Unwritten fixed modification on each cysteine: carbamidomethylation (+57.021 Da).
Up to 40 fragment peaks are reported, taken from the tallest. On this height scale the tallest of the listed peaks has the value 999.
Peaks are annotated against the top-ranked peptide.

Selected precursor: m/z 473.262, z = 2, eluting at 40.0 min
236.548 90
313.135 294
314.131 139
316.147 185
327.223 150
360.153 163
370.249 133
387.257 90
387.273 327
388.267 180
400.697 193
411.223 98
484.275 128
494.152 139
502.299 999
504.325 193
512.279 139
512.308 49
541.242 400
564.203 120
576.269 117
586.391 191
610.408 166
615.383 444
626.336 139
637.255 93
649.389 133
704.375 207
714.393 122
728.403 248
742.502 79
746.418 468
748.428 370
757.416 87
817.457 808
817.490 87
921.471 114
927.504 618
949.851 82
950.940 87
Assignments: y4 502.299, y7 817.457, y6 746.418, y5 615.383, b5-H2O 541.242, y3 387.273, b3-H2O 313.135, y6-H2O 728.403, y3-NH3 370.249
Peptide call: QAMLDLVR
Reliability: 0.99
Formula: C40H72N12O12S | Bonds covered: 5 of 7 | Protein's organism: Caulobacter vibrioides | Cleavage: one end was not made by the enzyme | Order not shown by the fragments: L6-R8

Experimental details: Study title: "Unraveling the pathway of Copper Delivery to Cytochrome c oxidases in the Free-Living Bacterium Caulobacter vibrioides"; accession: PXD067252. Species of origin: Caulobacter vibrioides NA1000. Recorded for this sample: strain: NA1000; material: whole cells. Protease: trypsin. Acquisition was done on timsTOF Pro.